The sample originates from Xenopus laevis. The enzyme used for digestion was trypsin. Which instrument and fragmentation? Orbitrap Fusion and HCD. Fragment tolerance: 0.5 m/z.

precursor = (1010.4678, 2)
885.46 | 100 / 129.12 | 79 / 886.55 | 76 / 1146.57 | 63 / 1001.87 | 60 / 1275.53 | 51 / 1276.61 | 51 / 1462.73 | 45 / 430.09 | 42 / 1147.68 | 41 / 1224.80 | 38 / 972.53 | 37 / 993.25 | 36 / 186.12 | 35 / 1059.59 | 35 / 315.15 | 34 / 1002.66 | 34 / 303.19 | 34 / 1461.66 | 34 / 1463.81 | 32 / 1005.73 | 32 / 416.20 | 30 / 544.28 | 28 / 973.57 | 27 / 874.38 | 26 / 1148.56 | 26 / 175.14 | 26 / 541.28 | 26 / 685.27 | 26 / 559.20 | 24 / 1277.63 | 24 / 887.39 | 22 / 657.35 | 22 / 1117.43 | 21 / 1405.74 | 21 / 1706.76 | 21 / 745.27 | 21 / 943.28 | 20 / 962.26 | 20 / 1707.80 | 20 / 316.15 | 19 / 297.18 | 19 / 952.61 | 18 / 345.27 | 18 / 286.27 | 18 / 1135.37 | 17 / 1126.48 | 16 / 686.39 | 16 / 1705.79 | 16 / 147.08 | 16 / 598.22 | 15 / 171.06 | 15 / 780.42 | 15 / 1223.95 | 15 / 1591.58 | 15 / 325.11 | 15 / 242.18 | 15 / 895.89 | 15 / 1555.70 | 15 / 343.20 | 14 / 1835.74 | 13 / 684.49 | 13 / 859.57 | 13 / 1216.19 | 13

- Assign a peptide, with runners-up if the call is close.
  GKEDEGEESSSPMLQIQR
How sure: 99%
Runners-up: n/a

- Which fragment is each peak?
  175.14 -> y1 | 186.12 -> b2 | 297.18 -> b3-18 | 303.19 -> y2 | 315.15 -> b3 | 416.20 -> y3 | 430.09 -> b4 | 541.28 -> b5-18 | 544.28 -> y4 | 559.20 -> b5 | 598.22 -> b6-18 | 657.35 -> y5 | 745.27 -> b7 | 859.57 -> b16^2 | 874.38 -> b8 | 885.46 -> y7 | 943.28 -> b9-18 | 972.53 -> y8 | 973.57 -> y8 M+1 | 1001.87 -> prec-18^2 | 1059.59 -> y9 | 1117.43 -> b11-18 | 1135.37 -> b11 | 1146.57 -> y10 | 1147.68 -> y10 M+1 | 1275.53 -> y11 | 1276.61 -> y11 M+1 | 1461.66 -> y13 | 1705.79 -> y15

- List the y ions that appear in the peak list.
  y1, y2, y3, y4, y5, y7, y8, y9, y10, y11, y13 and y15.

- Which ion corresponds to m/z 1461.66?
  The peak at m/z 1461.66 comes from y13, that is, the last 13 residues (GEESSSPMLQIQR), charge 1+.

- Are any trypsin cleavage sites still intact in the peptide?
  1 (after K2).